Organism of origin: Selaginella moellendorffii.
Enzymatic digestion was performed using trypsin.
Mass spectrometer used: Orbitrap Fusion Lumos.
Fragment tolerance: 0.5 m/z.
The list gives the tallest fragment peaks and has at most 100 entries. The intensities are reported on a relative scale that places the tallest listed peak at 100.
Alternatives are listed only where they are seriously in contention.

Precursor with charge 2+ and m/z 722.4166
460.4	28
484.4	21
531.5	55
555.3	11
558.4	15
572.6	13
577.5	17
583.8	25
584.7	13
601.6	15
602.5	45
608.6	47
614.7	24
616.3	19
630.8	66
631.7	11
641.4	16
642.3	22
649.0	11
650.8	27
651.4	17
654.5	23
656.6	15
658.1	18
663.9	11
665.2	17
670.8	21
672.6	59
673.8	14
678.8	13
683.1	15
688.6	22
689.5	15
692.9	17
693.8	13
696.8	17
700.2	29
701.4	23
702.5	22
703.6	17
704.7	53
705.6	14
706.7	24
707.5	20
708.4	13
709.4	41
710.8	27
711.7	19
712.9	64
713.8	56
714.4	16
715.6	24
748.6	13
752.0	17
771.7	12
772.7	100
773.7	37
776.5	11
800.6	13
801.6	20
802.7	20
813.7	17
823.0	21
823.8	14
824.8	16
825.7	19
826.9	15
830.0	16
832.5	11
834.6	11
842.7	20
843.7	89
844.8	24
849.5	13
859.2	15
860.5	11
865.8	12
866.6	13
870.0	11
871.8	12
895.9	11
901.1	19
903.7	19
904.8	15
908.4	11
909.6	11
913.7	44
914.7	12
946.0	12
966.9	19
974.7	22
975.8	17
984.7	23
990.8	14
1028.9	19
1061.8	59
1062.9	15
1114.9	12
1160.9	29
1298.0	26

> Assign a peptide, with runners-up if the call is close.
LAVVSMAGLAAEALK, probability 99%

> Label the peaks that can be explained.
y4 = 460.4 | y5 = 531.5 | b6 = 601.6 | y6 = 602.5 | y13++ = 630.8 | b7-H2O = 654.5 | b7 = 672.6 | p-H2O++ = 712.9 | y7 = 715.6 | y8 = 772.7 | y8 M+1 = 773.7 | b9 = 842.7 | y9 = 843.7 | y9 M+1 = 844.8 | b10 = 913.7 | b10 M+1 = 914.7 | y10 = 974.7 | y10 M+1 = 975.8 | b11 = 984.7 | y11 = 1061.8 | y11 M+1 = 1062.9 | b14 = 1298.0